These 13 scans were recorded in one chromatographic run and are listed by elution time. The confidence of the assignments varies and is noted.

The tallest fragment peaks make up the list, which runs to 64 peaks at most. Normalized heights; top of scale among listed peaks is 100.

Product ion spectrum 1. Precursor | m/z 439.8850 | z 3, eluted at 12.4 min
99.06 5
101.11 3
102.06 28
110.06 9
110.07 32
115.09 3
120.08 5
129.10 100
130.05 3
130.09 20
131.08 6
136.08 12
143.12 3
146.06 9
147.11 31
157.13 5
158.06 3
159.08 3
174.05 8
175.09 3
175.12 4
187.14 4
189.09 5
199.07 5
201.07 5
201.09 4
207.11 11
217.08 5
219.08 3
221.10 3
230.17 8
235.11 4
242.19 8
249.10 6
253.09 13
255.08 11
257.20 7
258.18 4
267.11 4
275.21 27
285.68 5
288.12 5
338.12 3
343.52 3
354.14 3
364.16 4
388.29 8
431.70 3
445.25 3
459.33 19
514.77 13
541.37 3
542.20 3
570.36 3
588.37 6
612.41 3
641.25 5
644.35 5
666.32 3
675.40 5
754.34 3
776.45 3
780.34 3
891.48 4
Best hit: AW(+31.99)HDTSEAIKK - fairly confident, 90%
Chemical formula: C57H88N16O20; Theoretical neutral mass: 1316.6361 Da; Explained intensity: 62%; From protein: Alkyl hydroperoxide reductase C (Cthe_1965, A3DGV4); Organism: Acetivibrio thermocellus; Residues whose order the peaks leave open: A1-W2
Peak labels: imm K at 101.11; imm E at 102.06; imm H at 110.07; y1-H2O at 129.10; y1-NH3 at 130.09; y1 at 147.11; y4^2+ at 230.17; y2-H2O at 257.20; y2-NH3 at 258.18; y2 at 275.21; y5-H2O^2+ at 285.68; internal SEA at 288.12; y9^3+ at 343.52; internal HDT at 354.14; y3 at 388.29; y4 at 459.33; y9^2+ at 514.77; b4 at 542.20; y5-H2O at 570.36; y5 at 588.37; y6 at 675.40; y7 at 776.45; y8 at 891.48

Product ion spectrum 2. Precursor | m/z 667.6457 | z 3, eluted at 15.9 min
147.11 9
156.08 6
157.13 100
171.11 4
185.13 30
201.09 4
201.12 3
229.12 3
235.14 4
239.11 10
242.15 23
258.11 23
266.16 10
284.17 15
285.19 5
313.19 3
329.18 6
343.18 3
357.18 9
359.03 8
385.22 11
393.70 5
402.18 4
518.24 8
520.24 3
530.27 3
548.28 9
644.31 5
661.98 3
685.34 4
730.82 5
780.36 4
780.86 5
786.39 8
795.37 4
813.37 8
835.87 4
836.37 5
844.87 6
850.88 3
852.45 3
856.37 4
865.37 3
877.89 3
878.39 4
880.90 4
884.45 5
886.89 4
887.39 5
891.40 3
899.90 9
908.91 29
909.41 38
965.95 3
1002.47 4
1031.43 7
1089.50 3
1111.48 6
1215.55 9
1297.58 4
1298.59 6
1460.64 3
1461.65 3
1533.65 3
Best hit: no reliable match

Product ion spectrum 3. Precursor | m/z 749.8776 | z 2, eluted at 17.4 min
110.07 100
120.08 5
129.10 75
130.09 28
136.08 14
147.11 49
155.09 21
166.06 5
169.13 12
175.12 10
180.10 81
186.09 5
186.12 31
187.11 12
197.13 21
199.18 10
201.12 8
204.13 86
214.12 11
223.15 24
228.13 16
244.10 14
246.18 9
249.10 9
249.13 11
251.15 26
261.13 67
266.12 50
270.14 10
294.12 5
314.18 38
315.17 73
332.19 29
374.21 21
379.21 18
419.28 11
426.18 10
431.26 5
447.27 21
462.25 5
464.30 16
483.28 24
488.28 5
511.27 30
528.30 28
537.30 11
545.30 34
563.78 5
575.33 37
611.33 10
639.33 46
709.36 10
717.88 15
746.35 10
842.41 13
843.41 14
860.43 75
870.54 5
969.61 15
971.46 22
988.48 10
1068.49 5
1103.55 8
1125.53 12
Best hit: IM(+15.99)IHQPW(+31.99)GGVQGK - fairly confident, 90%
Chemical formula: C66H103N19O19S; Theoretical neutral mass: 1497.7398 Da; Explained intensity: 76%; From protein: ATP-dependent Clp protease proteolytic subunit (clpP, F4LVU6); Organism: Tepidanaerobacter acetatoxydans; Residues whose order the peaks leave open: I1-M2, P6-W7
Peak labels: imm H at 110.07; y1-H2O at 129.10; y1-NH3 at 130.09; y1 at 147.11; internal QG at 186.09; y2-H2O at 186.12; y2-NH3 at 187.11; b2-CH4SO at 197.13; y2 at 204.13; internal GGV at 214.12; internal IH-CO at 223.15; internal VQ at 228.13; internal IH at 251.15; b2 at 261.13; internal HQ at 266.12; y3-H2O at 314.18; y3-NH3 at 315.17; y3 at 332.19; b3 at 374.21; internal IHQ at 379.21; y4 at 431.26; b4-CH4SO at 447.27; a4 at 483.28; y5 at 488.28; b4 at 511.27; y6 at 545.30; b5-CH4SO at 575.33; a5 at 611.33; b5 at 639.33; parent-CH4SO^2+ at 717.88; y7-NH3 at 746.35; y8-NH3 at 843.41; y8 at 860.43; y9-NH3 at 971.46; y9 at 988.48; b9 at 1068.49; y10 at 1125.53

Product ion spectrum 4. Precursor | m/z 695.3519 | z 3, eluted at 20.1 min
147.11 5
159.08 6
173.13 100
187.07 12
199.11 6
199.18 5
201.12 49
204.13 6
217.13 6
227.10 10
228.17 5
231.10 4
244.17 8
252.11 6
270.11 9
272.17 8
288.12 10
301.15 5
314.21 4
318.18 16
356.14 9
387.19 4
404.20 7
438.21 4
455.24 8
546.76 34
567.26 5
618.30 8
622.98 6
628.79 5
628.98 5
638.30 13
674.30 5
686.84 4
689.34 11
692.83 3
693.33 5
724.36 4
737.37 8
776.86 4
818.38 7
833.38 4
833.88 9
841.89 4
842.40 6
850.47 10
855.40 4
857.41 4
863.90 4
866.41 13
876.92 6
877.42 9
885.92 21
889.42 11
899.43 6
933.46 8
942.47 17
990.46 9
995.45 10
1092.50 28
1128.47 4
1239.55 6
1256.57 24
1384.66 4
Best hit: not identified

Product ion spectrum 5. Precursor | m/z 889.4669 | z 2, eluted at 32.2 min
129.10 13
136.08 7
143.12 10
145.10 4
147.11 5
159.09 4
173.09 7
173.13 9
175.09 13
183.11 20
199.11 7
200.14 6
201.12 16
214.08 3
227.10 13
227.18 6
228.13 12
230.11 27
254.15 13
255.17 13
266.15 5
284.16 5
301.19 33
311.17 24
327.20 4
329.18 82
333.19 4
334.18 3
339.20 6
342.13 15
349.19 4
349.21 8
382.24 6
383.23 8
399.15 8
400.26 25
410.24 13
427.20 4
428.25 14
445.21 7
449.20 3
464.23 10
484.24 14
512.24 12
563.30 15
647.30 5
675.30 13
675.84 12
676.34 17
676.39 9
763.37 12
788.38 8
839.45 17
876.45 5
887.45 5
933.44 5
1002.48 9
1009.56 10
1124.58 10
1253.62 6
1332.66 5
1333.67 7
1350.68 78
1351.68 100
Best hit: VTAGVPEDGIYIVN(+0.98)TTK - confident, 99%
Chemical formula: C79H128N18O28; Theoretical neutral mass: 1776.9145 Da; Explained intensity: 80%; From protein: Pyruvate synthase subunit PorC (porC, F4LRY6); Organism: Tepidanaerobacter acetatoxydans; Residues whose order the peaks leave open: V1-T2, A3-G4, G9-I10
Peak labels: y1-H2O at 129.10; imm Y at 136.08; internal TA-CO at 145.10; y1 at 147.11; internal TA at 173.09; a2 at 173.13; b2-H2O at 183.11; internal PE-CO at 199.11; b2 at 201.12; internal PE at 227.10; internal AGV at 228.13; internal TAG at 230.11; b3-H2O at 254.15; a4 at 301.19; b4-H2O at 311.17; b4 at 329.18; internal GIY at 334.18; internal PED at 342.13; y3 at 349.21; internal PEDG at 399.15; a5 at 400.26; b5-H2O at 410.24; b5 at 428.25; internal DGIY at 449.20; y4 at 464.23; internal PEDGI at 512.24; y5 at 563.30; internal PEDGIY at 675.30; y12^2+ at 675.84; y12^2+ 13C at 676.34; y6 at 676.39; y7 at 839.45; y9 at 1009.56; y10 at 1124.58; y11 at 1253.62; y12-H2O at 1332.66; y12-H2O 13C at 1333.67; y12 at 1350.68; y12 13C at 1351.68

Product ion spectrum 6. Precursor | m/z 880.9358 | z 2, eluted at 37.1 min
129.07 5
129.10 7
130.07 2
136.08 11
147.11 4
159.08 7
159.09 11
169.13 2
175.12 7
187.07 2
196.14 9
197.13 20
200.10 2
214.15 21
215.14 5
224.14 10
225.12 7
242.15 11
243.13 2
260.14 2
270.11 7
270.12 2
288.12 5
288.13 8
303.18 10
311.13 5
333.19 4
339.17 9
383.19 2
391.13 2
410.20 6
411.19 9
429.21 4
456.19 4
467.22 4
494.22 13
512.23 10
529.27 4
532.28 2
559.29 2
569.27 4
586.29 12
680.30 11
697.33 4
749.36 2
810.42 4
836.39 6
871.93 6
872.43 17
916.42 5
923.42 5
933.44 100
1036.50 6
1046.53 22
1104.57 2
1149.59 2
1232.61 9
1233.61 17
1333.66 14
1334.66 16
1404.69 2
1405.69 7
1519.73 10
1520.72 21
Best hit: QLN(+0.98)ATWLPSYGPEQR - fairly confident, 90%
Chemical formula: C79H117N21O25; Theoretical neutral mass: 1759.8529 Da; Explained intensity: 68%; From protein: Ketoisovalerate oxidoreductase subunit VorA (VOR) (2-oxoisovalerate oxidoreductase alpha chain) (2-oxoisovalerateferredoxin reductase subunit alpha) (COPRO5265_0787, B5Y8N7); Organism: Coprothermobacter proteolyticus; Residues whose order the peaks leave open: Q1-L2, T5-W6, G11-E13
Peak labels: imm Y at 136.08; internal N(+0.98)A-CO at 159.08; imm W at 159.09; y1 at 175.12; internal N(+0.98)A at 187.07; a2 at 214.15; b2-H2O at 224.14; b2-NH3 at 225.12; b2 at 242.15; internal TW-CO at 260.14; internal N(+0.98)AT-H2O at 270.11; internal TW-H2O at 270.12; internal N(+0.98)AT at 288.12; internal TW at 288.13; y2 at 303.18; b3-H2O at 339.17; b4-H2O at 410.20; b4-NH3 at 411.19; y8^2+ at 467.22; b5-NH3 at 512.23; y5-NH3 at 569.27; y5 at 586.29; b6-H2O at 697.33; y6 at 749.36; b7-H2O at 810.42; y7 at 836.39; parent-H2O^2+ at 871.93; parent-NH3^2+ at 872.43; y8-NH3 at 916.42; y8 at 933.44; y9 at 1046.53; y11 at 1333.66; y11 13C at 1334.66; y12 at 1404.69; y13 at 1519.73

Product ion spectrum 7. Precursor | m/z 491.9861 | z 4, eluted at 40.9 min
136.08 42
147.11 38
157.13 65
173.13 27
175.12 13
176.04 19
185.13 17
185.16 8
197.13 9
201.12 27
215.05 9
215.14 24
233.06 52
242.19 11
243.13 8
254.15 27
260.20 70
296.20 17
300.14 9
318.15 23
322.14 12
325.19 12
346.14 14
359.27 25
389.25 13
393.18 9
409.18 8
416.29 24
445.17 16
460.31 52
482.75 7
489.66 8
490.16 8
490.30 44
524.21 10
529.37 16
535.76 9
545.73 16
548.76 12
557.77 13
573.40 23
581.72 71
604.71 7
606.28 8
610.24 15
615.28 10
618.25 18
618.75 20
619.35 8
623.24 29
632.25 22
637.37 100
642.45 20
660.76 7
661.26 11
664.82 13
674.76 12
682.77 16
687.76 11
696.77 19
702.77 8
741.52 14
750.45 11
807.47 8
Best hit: AISAYMVDTGDTELTVLK, carrying a calcium ion in place of two protons (+37.947 Da) at an undetermined site - tentative, 40%
Peak labels: imm Y at 136.08; y1 at 147.11; a2 at 157.13; b2 at 185.13; y2-H2O at 242.19; b3-H2O at 254.15; y2 at 260.20; internal SAY at 322.14; b4-H2O at 325.19; y3 at 359.27; y4 at 460.31; y5 at 573.40; y11-H2O^2+ at 606.28; y11^2+ at 615.28; y12^2+ at 664.82

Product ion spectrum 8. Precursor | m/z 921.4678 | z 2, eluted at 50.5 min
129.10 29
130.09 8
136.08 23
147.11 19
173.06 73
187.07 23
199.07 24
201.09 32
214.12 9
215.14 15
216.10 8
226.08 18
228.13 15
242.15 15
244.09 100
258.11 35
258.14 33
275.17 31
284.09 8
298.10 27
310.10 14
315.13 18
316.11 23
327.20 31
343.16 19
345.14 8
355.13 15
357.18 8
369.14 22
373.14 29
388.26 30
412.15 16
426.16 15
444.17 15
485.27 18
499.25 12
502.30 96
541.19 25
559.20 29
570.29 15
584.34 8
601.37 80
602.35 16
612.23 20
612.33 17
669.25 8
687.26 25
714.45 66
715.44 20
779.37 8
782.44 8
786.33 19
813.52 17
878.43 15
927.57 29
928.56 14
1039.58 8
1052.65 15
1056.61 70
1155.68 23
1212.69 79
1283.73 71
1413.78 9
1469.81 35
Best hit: SGAEGS(-18.01)SEVENVIVNLQK - doubtful, 35% / SGAEGSS(-18.01)EVENVIVNLQK - doubtful, 30% / SGAEGSSE(-18.01)VENVIVNLQK - doubtful, 20%
From protein: Prepilin-type N-terminal cleavage/methylation domain-containing protein (Cthe_1104, A3DEF7); Organism: Acetivibrio thermocellus
Peak labels under the best match: y1-H2O at 129.10; y1-NH3 at 130.09; y1 at 147.11; b3 at 216.10; internal GAE at 258.11; y2-NH3 at 258.14; y2 at 275.17; internal GAEG at 315.13; internal NVI at 327.20; internal VEN at 343.16; b4 at 345.14; y3 at 388.26; y4-NH3 at 485.27; y4 at 502.30; y5-NH3 at 584.34; y5 at 601.37; b8-H2O at 669.25; b8 at 687.26; y6 at 714.45; b9 at 786.33; y7 at 813.52; y8 at 927.57; y9-NH3 at 1039.58; y9 at 1056.61; y10 at 1155.68

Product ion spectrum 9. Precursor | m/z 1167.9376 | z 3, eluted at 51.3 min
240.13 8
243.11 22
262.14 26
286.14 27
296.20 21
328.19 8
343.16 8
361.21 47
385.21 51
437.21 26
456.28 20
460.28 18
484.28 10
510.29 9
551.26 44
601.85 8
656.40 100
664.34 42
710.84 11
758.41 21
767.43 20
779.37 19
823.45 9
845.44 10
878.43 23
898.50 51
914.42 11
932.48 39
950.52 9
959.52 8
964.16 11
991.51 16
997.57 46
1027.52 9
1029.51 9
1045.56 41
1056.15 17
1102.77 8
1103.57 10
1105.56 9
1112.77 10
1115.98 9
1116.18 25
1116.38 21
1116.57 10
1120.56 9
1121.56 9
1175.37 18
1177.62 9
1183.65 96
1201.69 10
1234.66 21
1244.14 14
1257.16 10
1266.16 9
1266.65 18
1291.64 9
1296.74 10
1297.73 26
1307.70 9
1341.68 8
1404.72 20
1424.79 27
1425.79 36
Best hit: VVEGVTM(+15.99)TSVSAIKDDLENAGAIWVNQPVVVDK selected as M+2 - tentative, 55% / VVEGVTM(+15.99)TSVSAIKDDLEN(+0.98)AGAIWVNQPVVVDK selected as M+1 - doubtful, 30%
From protein: Intracellular protease 1 (Intracellular protease I) (COPRO5265_1175, B5Y9N6); Organism: Coprothermobacter proteolyticus
Peak labels under the best match: internal NAG at 243.11; y2 at 262.14; internal VEG at 286.14; internal PVV at 296.20; b3 at 328.19; y3 at 361.21; b4 at 385.21; a5 at 456.28; y4 at 460.28; b5 at 484.28; internal PVVVD at 510.29; y6 at 656.40; y7-NH3 at 767.43; y8 at 898.50; y9 at 997.57; b20-H2O^2+ at 1029.51; y20^2+ at 1105.56; y10 at 1183.65; y11 at 1296.74; y11 13C at 1297.73; y13 at 1424.79; y13 13C at 1425.79

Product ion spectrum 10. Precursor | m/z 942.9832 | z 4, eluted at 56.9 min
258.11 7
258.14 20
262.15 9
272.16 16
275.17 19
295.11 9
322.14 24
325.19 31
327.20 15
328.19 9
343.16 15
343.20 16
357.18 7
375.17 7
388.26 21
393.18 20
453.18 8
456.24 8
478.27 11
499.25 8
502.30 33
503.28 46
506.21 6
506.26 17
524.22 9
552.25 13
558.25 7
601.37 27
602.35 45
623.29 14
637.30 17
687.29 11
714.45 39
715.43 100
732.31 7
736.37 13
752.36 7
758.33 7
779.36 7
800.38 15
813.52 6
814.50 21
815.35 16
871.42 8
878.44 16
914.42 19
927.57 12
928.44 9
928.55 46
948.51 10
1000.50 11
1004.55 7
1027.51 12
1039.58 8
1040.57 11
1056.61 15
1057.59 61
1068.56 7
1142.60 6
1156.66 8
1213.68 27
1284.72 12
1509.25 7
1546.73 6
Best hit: AISAYMVDTGDTELTVLKSGAEGSSEVENVIVN(+0.98)LQK - leaning, 65% / AISAYMVDTGDTELTVLKSGAEGSSEVENVIVNLQK selected as M+1 - doubtful, 20% / AISAYMVDTGDTELTVLKSGAEGSSEVEN(+0.98)VIVNLQK - doubtful, 10%
From protein: Prepilin-type N-terminal cleavage/methylation domain-containing protein (Cthe_1104, A3DEF7); Organism: Acetivibrio thermocellus
Peak labels under the best match: internal GAE at 258.11; y2-NH3 at 258.14; b3 at 272.16; y2 at 275.17; internal YM at 295.11; internal SAY at 322.14; b4-H2O at 325.19; internal NVI at 327.20; internal IVN(+0.98) at 328.19; internal VEN at 343.16; b4 at 343.20; internal N(+0.98)LQ at 357.18; y3 at 388.26; internal SAYM at 453.18; internal ENVI at 456.24; a5 at 478.27; y4 at 503.28; b5 at 506.26; y5 at 602.35; b6 at 637.30; y6 at 715.43; b7 at 736.37; y7 at 814.50; y17-H2O^2+ at 878.44; y8 at 928.55; y9-H2O at 1039.58; y9 at 1057.59; y22-H2O^2+ at 1142.60; y10 at 1156.66

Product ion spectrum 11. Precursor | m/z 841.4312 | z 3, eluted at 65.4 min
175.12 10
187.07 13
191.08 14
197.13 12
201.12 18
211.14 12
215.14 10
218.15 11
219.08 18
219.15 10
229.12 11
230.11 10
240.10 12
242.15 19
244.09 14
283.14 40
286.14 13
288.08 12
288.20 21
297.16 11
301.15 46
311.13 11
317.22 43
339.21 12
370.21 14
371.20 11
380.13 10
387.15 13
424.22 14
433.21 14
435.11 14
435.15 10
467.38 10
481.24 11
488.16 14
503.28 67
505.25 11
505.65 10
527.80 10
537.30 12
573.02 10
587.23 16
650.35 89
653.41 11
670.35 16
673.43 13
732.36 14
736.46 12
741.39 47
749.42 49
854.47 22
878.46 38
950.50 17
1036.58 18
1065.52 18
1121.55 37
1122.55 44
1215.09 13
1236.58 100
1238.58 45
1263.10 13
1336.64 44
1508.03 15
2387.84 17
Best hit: ATKLQEALLSMVDGDAEVFGEVAK selected as M+1 - tentative, 55% / ATKLQ(+0.98)EALLSMVDGDAEVFGEVAK - doubtful, 35%
Peak labels under the best match: y2-NH3 at 201.12; y2 at 218.15; internal GDA at 244.09; internal GEV at 286.14; internal DGD at 288.08; y3 at 317.22; internal VDGD at 387.15; internal EVFG at 433.21; y5 at 503.28; y6 at 650.35; y7 at 749.42; y8 at 878.46; y11 at 1121.55; y11 13C at 1122.55; y12 at 1236.58

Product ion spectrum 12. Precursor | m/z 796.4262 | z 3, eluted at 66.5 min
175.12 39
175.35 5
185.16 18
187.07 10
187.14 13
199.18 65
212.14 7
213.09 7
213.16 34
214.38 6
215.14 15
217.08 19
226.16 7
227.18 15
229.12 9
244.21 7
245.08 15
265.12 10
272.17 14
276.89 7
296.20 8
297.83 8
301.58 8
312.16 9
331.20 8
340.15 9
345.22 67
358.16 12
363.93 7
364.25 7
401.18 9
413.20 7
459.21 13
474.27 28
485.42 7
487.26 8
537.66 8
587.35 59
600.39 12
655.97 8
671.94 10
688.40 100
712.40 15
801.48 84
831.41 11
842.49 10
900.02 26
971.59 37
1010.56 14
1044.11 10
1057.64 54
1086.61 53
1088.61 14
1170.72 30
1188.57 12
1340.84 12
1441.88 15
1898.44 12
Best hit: LIASESETIDEIN(+0.98)GLLTLEGLR - fairly confident, 90%
Chemical formula: C103H175N25O39; Theoretical neutral mass: 2386.2479 Da; Explained intensity: 59%; From protein: Type III pantothenate kinase (coaX, A3DIK9); Organism: Acetivibrio thermocellus; Residues whose order the peaks leave open: A3-T8, I9-I12, G14-L15, G20-L21
Peak labels: y1 at 175.12; internal EG at 187.07; internal TI-CO at 187.14; a2 at 199.18; internal TI at 215.14; internal SE at 217.08; b2 at 227.18; internal ID at 229.12; internal DE at 245.08; internal IDE-H2O at 340.15; y3 at 345.22; internal IDE at 358.16; internal ETID at 459.21; y4 at 474.27; y5 at 587.35; y6 at 688.40; y7 at 801.48; b8 at 831.41; y9 at 971.59; y10 at 1086.61

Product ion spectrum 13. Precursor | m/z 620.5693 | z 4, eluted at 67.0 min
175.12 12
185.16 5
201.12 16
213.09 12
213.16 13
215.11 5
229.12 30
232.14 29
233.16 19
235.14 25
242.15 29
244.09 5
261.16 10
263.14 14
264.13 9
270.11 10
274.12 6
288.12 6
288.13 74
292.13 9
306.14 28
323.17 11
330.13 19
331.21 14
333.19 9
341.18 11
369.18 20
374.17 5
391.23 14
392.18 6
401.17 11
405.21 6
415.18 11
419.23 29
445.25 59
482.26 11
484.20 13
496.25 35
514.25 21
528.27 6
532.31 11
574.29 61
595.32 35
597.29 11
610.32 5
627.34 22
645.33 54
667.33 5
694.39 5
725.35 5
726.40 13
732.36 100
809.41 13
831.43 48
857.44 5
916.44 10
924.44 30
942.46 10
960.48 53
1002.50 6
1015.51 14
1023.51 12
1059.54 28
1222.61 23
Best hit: GTFIIDPDGVIQYVEVSAENVGR selected as M+1 - confident, 98%
Chemical formula: C110H172N28O37; Theoretical neutral mass: 2477.2438 Da; Explained intensity: 76%; From protein: Alkyl hydroperoxide reductase C (Cthe_1965, A3DGV4); Organism: Acetivibrio thermocellus; Residues whose order the peaks leave open: G1-F3, D6-G9, I11-Q12
Peak labels: y1 at 175.12; internal VI-CO at 185.16; internal ID-CO at 201.12; internal DP at 213.09; internal VI at 213.16; y2-NH3 at 215.11; internal ID at 229.12; y2 at 232.14; internal FI-CO at 233.16; internal YV-CO at 235.14; internal IQ at 242.15; internal EN at 244.09; internal FI at 261.16; internal YV at 263.14; internal QY-CO at 264.13; internal PDG at 270.11; internal SAE at 288.12; b3-H2O at 288.13; internal QY at 292.13; b3 at 306.14; y6^2+ at 323.17; y3 at 331.21; internal PDGV at 369.18; internal YVE-H2O at 374.17; a4 at 391.23; internal YVE at 392.18; internal IQY at 405.21; b4 at 419.23; y4 at 445.25; internal PDGVI at 482.26; b5 at 532.31; y5 at 574.29; internal PDGVIQ at 610.32; y6 at 645.33; y7 at 732.36; y8 at 831.43; b9 at 916.44; y9-H2O at 942.46; y9 at 960.48; b10 at 1015.51; y10 at 1059.54; y11 at 1222.61

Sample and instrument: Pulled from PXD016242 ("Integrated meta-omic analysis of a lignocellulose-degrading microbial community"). Sample details: organism: SEM1b microbial consortium (Ruminiclostridium thermocellum, Coprothermobacter proteolyticus, Methanothermobacter thermautotrophicus and others); material: cells from culture; medium: spruce cellulose medium; time: 13 h. Proteolysis was carried out with trypsin. Instrument used: Q Exactive. Fragmentation used: HCD.